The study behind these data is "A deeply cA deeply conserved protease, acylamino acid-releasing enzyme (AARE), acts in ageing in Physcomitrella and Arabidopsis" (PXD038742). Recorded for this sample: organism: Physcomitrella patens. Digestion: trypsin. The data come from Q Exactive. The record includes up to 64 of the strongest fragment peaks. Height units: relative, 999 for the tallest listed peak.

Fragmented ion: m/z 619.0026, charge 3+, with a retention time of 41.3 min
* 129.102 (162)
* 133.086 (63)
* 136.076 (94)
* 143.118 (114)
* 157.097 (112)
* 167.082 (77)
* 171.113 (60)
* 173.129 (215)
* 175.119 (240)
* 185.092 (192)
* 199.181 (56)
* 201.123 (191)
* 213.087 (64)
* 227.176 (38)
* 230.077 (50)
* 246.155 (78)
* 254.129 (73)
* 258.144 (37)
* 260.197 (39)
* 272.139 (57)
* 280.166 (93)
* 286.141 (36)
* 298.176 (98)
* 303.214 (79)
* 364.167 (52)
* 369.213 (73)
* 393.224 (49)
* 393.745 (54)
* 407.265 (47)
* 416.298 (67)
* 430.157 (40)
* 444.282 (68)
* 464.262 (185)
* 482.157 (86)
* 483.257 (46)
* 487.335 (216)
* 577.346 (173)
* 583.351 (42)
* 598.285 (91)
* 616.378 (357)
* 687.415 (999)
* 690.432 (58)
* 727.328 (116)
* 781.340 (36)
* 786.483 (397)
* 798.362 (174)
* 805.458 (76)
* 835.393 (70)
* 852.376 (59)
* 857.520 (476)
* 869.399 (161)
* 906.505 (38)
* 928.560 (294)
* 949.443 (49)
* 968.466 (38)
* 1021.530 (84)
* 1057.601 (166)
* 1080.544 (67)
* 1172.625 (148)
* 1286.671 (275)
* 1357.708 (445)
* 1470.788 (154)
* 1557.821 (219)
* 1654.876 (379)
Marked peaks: internal AV-CO 143.118, internal SP-CO 157.097, internal SP-H2O 167.082, internal AV 171.113, a(2) 173.129, y(1) 175.119, internal SP 185.092, b(2) 201.123, internal ND 230.077, b(3)-H2O 280.166, b(3) 298.176, y(2) 303.214, internal PSLA 369.213, y(7)++ 393.745, y(3) 416.298, internal ANDE 430.157, internal PSLAN 483.257, y(4) 487.335, internal PSLAND 598.285, y(5) 616.378, y(6) 687.415, y(7) 786.483, y(8) 857.520, y(9) 928.560, y(10) 1057.601, y(11) 1172.625, y(12) 1286.671, y(13) 1357.708, y(14) 1470.788, y(15) 1557.821, y(16) 1654.876
Top hit: ISPSLANDEAAVAEAIKR
Probability correct: 99%
Modifications: none; Precursor mass error: +0.7 ppm; Share of listed intensity explained: 72%; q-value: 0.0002; Order not fixed by the main ion series: I1-S2